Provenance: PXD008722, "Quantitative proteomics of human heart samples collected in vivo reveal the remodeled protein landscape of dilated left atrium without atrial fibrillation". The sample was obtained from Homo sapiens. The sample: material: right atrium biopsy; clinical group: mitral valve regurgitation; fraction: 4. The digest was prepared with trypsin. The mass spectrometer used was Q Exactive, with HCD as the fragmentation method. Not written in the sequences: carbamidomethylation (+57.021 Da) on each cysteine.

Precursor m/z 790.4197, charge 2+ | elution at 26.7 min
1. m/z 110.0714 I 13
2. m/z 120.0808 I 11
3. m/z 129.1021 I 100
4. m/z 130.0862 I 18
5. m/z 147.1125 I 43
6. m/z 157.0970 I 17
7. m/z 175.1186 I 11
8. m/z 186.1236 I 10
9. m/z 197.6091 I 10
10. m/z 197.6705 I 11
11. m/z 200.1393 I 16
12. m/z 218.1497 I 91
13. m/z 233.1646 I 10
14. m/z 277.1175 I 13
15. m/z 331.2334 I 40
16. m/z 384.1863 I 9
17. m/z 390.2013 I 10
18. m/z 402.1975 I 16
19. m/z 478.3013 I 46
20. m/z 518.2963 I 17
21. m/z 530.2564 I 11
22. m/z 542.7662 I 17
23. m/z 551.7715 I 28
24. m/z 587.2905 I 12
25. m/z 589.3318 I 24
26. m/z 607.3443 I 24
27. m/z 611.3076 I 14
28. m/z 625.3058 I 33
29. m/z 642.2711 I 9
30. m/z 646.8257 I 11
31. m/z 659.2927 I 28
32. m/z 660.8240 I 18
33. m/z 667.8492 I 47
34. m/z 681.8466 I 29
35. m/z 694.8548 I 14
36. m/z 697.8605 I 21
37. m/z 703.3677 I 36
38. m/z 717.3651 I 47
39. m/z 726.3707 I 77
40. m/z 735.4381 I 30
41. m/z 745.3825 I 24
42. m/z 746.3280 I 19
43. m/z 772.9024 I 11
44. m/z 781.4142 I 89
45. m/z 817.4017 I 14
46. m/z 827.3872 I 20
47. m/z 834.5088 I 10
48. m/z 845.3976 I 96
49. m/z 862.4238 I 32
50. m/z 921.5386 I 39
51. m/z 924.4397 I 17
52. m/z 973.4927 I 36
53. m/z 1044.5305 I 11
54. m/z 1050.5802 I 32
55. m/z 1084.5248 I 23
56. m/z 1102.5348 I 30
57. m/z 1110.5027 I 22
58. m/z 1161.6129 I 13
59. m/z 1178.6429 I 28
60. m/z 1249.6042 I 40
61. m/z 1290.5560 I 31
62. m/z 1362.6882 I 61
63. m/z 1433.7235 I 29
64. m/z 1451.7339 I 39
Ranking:
  KGSEQESVKEFLAK	0.99
Elemental formula: C69H114N18O24
Calculated mass: 1578.8253 Da
Matched intensity: 80%
Bond coverage: 12 of 13
Source protein: cAMP-dependent protein kinase catalytic subunit alpha (PRKACA, P17612)
Protein positions: 9-22
Protein's organism: Homo sapiens
Residues the ladder does not order: S3-E4
Interpreted peaks:
* 147.11 = y1
* 218.15 = y2
* 331.23 = y3
* 478.30 = y4
* 607.34 = y5
* 735.44 = y6
* 834.51 = y7
* 921.54 = y8
* 1050.58 = y9
* 1178.64 = y10
* 697.86 = y12^2
* 1451.73 = y13
* 726.37 = y13^2
* 186.12 = b2
* 402.20 = b4
* 530.26 = b5
* 659.29 = b6
* 746.33 = b7
* 845.40 = b8
* 973.49 = b9
* 1102.53 = b10
* 551.77 = b10^2
* 1249.60 = b11
* 625.31 = b11^2
* 1362.69 = b12
* 681.85 = b12^2
* 1433.72 = b13
* 717.37 = b13^2
* 129.10 = y1-H2O
* 130.09 = y1-NH3
* 200.14 = y2-H2O
* 589.33 = y5-H2O
* 1161.61 = y10-NH3
* 384.19 = b4-H2O
* 642.27 = b6-NH3
* 827.39 = b8-H2O
* 1084.52 = b10-H2O
* 542.77 = b10-H2O^2
* 817.40 = a8
* 781.41 = precursor-H2O^2
* 277.12 = internal EF
* 390.20 = internal EFL
* 518.30 = internal KEFL
* 120.08 = imm F